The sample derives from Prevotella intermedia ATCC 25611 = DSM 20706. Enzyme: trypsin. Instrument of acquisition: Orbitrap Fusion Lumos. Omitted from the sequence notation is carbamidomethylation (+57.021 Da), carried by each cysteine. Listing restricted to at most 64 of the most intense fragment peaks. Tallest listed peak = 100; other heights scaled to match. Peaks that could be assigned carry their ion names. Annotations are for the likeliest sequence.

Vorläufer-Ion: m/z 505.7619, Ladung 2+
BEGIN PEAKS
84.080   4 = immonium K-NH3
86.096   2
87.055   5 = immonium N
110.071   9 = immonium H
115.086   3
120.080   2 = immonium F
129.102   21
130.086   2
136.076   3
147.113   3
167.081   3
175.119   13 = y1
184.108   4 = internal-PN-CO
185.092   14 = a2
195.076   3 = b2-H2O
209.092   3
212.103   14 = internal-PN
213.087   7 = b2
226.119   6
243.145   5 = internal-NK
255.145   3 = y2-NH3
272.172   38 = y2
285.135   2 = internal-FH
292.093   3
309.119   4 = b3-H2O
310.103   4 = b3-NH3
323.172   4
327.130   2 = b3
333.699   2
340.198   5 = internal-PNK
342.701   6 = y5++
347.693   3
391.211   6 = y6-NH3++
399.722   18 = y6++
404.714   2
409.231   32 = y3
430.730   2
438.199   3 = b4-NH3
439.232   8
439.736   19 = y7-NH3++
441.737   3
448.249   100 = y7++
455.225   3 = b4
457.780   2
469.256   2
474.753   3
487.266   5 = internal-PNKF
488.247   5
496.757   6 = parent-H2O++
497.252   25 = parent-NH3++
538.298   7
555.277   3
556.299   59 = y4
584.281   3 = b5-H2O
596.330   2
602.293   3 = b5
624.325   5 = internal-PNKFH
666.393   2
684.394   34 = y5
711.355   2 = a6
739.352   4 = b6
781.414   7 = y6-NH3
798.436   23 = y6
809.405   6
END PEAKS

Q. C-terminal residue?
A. Arginine, written R.

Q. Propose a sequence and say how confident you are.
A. DPNKFHPR
Estimated confidence: 99%